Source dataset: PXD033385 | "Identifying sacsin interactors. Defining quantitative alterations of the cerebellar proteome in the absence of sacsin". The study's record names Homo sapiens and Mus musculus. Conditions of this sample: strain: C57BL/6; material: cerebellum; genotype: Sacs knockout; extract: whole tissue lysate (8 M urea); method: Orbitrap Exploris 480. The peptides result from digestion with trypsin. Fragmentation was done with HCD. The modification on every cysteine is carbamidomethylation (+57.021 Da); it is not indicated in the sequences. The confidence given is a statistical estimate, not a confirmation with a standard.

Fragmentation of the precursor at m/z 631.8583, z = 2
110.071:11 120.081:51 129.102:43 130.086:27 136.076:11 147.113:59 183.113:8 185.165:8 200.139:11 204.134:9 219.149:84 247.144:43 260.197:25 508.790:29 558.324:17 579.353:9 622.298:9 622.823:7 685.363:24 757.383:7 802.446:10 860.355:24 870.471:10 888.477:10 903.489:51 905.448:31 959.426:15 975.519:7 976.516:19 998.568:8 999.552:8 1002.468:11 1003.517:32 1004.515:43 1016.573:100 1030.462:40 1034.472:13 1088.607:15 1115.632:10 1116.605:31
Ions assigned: y1 +K 147.11 | y2 +L 260.20 | y7 802.45 | y8 +T 903.49 | y9 +L 1016.57 | y9^2 508.79 | y10 +V 1115.63 | y10^2 558.32 | b2 +FV 247.14 | b9 1003.52 | b10 +L 1116.61 | y1-H2O 129.10 | y1-NH3 130.09 | y9-H2O 998.57 | y9-NH3 999.55 | a2 219.15 | a9 975.52 | a10 1088.61 | imm F 120.08
Ranked matches:
* FVLTEREGALK, 99%
Modifications: none
Monoisotopic mass: 1261.7030 Da
Precursor error: -0.8 ppm
Matched intensity: 66%
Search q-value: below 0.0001
Measured neutral mass: 1261.702 Da